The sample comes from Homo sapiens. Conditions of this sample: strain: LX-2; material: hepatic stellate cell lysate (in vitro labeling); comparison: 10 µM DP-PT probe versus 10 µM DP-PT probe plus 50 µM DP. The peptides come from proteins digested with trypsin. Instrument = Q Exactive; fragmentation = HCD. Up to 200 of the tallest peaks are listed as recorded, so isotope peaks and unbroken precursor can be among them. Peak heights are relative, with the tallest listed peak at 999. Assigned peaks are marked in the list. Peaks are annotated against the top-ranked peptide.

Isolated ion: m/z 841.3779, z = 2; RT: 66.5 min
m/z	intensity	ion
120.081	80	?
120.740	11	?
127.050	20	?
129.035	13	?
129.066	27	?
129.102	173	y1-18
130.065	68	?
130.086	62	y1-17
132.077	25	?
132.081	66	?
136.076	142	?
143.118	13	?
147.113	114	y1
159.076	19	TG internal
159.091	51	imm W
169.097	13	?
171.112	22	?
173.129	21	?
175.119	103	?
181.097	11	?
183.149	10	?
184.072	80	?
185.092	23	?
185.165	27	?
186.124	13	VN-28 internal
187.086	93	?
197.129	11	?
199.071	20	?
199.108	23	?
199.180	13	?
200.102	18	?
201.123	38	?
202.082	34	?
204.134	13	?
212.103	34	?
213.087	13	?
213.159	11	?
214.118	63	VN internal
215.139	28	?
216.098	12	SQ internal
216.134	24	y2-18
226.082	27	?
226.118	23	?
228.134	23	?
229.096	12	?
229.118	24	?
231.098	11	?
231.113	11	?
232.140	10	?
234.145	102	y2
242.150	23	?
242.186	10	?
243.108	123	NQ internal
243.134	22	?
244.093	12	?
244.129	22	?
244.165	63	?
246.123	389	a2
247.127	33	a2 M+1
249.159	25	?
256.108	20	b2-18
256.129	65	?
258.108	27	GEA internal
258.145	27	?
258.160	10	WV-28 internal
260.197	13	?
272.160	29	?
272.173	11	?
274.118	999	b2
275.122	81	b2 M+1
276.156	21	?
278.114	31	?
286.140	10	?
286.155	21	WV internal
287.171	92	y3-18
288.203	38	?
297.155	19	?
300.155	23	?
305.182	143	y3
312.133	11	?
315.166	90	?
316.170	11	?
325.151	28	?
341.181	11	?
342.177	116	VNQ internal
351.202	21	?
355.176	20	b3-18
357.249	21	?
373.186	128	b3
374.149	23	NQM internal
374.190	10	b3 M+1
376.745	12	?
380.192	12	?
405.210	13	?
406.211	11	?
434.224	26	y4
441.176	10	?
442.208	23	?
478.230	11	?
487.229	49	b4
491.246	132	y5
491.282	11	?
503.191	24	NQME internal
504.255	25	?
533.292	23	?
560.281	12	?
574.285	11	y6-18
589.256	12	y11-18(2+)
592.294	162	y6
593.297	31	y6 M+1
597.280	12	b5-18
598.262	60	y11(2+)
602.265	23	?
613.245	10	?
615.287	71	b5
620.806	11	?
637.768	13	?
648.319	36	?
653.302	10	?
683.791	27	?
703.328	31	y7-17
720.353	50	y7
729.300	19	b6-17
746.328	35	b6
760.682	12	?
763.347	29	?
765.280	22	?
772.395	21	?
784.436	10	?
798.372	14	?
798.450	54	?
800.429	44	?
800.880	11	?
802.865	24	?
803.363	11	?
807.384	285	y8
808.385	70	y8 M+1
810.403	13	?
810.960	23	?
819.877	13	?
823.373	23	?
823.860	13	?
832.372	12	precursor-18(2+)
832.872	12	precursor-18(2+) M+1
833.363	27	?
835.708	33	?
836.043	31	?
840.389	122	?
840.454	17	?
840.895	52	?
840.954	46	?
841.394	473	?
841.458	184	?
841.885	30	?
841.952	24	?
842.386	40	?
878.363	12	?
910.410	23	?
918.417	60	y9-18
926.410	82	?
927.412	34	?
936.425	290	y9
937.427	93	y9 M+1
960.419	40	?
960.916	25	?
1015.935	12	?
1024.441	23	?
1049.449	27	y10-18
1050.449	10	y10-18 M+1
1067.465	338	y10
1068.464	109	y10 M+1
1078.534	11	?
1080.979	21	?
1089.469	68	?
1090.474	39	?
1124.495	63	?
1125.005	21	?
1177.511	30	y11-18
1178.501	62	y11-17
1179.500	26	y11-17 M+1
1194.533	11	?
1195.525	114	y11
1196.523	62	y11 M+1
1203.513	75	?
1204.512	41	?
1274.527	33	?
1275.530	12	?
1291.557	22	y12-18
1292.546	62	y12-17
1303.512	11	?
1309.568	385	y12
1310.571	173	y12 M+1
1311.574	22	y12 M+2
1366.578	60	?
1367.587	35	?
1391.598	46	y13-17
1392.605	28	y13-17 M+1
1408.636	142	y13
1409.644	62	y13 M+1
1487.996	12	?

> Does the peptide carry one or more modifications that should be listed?
None to report.

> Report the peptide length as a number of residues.
Residues: 15.

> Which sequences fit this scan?
1. SWVNQMESQTGEASK (confidence 99%)

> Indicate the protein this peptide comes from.
Ras GTPase-activating-like protein IQGAP1 (IQGAP1, P46940), residues 1097 to 1111.

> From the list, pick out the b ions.
b2, b3, b4, b5 and b6.